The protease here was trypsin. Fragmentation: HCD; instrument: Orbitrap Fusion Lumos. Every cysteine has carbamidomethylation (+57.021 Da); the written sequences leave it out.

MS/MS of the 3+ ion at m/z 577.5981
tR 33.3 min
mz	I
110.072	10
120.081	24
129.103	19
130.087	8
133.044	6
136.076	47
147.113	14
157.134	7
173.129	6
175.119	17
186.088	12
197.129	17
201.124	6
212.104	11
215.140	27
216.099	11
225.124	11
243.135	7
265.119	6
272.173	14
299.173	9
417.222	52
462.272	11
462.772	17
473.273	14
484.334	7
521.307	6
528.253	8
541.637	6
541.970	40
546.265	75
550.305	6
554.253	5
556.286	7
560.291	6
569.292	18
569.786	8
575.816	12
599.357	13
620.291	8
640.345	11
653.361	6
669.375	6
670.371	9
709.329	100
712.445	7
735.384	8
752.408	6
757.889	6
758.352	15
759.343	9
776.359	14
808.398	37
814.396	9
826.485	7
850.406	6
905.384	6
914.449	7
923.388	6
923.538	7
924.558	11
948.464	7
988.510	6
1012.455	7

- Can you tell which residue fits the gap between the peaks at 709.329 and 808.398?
  Here the gap is 99.069, a match for valine (V) with its residue mass of 99.068.

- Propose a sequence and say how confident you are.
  {"ELGQGSFGM[Oxidation]VYEGNAR": "99%"}

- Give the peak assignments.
  120.081 imm. F; 136.076 imm. Y; 175.119 y1; 186.088 internal-GQ; 215.140 a2; 225.124 b2-H2O; 243.135 b2; 265.119 y5-NH3²⁺; 299.173 internal-LGQ; 417.222 y4; 528.253 y5-H2O; 546.265 y5; 554.253 b6-H2O; 709.329 y6; 758.352 b8-H2O; 776.359 b8; 808.398 y7; 905.384 b9-H2O; 923.388 b9; 1012.455 y9

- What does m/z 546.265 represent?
  You are looking at y5 at m/z 546.265, which corresponds to the last 5 residues (EGNAR), charge 1+.

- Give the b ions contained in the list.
  b2, b8 and b9.

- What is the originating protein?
  Insulin receptor (INSR, P06213), residues 1028 to 1043.